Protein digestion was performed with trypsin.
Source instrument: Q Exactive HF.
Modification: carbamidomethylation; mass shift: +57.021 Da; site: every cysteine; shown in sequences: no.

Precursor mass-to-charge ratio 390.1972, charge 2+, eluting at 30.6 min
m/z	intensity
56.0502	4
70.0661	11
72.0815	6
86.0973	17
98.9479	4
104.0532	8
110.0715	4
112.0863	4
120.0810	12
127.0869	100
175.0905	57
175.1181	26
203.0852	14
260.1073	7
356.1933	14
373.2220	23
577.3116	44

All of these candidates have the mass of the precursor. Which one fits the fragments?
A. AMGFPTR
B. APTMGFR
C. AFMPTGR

A

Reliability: 0.98
Marked peaks: 70.0661 Imm-P, 104.0532 Imm-M, 112.0863 Imm-R-NH3, 120.0810 Imm-F, 175.0905 a2+, 175.1181 y1+, 203.0852 b2+, 260.1073 b3+, 356.1933 y3-NH3+, 373.2220 y3+, 577.3116 y5+